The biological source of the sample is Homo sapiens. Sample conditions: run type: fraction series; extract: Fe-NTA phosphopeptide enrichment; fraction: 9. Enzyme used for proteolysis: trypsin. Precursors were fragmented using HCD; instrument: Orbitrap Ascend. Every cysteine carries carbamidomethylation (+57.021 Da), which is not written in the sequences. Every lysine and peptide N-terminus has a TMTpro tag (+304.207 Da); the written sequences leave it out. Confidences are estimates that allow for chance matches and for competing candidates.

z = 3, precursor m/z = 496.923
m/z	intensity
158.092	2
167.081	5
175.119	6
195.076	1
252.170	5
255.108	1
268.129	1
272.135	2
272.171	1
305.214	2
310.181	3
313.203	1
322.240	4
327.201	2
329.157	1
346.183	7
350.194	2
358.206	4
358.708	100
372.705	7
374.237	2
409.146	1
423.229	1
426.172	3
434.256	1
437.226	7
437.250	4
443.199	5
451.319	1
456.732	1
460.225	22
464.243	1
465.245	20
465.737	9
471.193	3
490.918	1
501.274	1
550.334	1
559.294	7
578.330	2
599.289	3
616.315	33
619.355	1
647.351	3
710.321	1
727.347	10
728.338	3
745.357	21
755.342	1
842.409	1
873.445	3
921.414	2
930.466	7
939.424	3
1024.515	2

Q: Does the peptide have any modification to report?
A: Yes, the peptide is modified: dehydration on S3.

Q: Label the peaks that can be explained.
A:
y1	175.119
y3	346.183
y4	460.225
y5	559.294
y6	616.315
y7	745.357
y8	842.409
y10	1024.515
b1	465.245
b2	578.330
b3	647.351
b5	873.445
b6	930.466
y1-NH3	158.092
y2-NH3	272.135
y3-NH3	329.157
y4-NH3	443.199
y6-NH3	599.289
y7-H2O	727.347
y7-NH3	728.338
a1	437.250
a2	550.334
a3	619.355
parent-H2O^3	490.918
internal S[-18.0106]P	167.081
whole tag	305.214

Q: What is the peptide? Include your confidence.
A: CIS[-18.0106]PEGVNGNR (0.90)

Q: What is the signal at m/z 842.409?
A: m/z 842.409 = y8; the last 8 residues (PEGVNGNR), charge 1+.

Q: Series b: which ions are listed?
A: b1, b2, b3, b5 and b6.